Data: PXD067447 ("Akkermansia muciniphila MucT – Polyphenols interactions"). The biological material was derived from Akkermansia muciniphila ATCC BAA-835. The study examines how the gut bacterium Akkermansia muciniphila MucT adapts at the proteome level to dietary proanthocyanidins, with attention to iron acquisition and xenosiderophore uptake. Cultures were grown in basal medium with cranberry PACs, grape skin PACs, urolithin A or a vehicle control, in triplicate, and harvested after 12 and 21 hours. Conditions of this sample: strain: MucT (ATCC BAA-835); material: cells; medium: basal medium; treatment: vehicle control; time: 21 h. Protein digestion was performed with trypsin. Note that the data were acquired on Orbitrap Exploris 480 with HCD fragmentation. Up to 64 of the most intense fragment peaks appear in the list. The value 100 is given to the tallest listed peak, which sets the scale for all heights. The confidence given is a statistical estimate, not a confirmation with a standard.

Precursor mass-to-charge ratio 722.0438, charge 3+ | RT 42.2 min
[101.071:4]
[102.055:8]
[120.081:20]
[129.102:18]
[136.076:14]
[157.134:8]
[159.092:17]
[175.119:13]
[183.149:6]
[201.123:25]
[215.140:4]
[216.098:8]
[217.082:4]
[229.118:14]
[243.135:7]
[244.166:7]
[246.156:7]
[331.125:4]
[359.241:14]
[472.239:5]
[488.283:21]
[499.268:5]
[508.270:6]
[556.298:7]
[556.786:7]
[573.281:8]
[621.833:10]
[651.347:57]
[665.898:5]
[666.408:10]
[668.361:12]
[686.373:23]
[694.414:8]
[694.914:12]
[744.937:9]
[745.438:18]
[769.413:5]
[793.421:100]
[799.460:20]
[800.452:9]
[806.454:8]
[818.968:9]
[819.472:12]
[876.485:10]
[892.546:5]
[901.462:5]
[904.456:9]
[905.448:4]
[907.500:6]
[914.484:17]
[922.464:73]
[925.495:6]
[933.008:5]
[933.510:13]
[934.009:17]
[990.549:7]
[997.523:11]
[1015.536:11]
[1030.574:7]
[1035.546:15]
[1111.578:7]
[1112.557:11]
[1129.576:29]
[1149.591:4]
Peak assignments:
175.119 y1 +R
246.156 y2 +A
359.241 y3 +I
488.283 y4 +E
651.347 y5 +Y
793.421 y7 +AA
922.464 y8 +E
1035.546 y9 +L
1149.591 y10 +N
229.118 b2 +DL
472.239 b4 +DK
686.373 b6 +TI
799.460 b7 +L
914.484 b8 +D
1015.536 b9 +T
508.270 b9^2+
1129.576 b10 +N
621.833 b11^2+ +L
904.456 y8-18
668.361 b6-18
997.523 b9-18
499.268 b9-18^2+
1112.557 b10-17
201.123 a2
215.140 TI internal
216.098 TN internal
217.082 DT internal
243.135 LE internal
331.125 DTN internal
102.055 imm. E
136.076 imm. Y
Leading candidate: DLDKTILDTNLEAAYEIAR [almost certain]
Calculated monoisotopic mass: 2163.1059 Da
Protein: Ribonuclease G (Amuc_0541, B2UP09)
Residues: 327-345
Taxon: Akkermansia muciniphila
Residues whose order the peaks leave open: D1-L2, D3-K4, T5-I6